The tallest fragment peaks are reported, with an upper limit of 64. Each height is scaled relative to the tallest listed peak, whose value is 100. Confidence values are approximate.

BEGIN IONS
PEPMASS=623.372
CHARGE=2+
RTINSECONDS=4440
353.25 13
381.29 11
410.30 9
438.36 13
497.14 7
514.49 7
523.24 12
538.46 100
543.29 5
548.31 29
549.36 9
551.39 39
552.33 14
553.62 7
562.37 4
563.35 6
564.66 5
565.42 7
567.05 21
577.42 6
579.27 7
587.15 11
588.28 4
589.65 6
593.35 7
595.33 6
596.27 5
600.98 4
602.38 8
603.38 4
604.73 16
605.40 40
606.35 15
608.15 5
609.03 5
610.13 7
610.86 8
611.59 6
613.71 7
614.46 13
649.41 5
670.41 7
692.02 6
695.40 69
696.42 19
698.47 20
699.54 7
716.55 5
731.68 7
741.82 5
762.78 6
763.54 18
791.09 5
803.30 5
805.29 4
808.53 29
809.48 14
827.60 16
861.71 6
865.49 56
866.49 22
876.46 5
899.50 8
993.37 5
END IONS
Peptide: LGPLGIFPLYR
How sure: near certain, 99%
Could also be: none
Elemental formula: C62H96N14O13 | Monoisotopic mass: 1244.7281 Da | Cleavages seen: 6 of 10 | Residues the ladder does not order: P3-L4, P8-R11
Marked peaks:
a4	353.25
b4	381.29
a5	410.30
b5	438.36
y9++	538.46
y4	548.31
y4 M+1	549.36
b6	551.39
b6 M+1	552.33
y10++	567.05
precursor-H2O++	614.46
y5	695.40
y5 M+1	696.42
b7	698.47
b7 M+1	699.54
y6	808.53
y6 M+1	809.48
y7	865.49
y7 M+1	866.49

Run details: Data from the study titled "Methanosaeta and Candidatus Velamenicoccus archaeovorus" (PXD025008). Recorded for this sample: run type: fraction series; organism: Methanosaeta and Candidatus Velamenicoccus archaeovorus (enrichment culture); material: cells; medium: methanogenic medium with limonene as carbon source; fraction: gel slice 01. The sample was digested using trypsin. Instrument = LTQ Orbitrap Velos; fragmentation = CID. Low-resolution MS/MS; allow 0.5 m/z on fragment masses.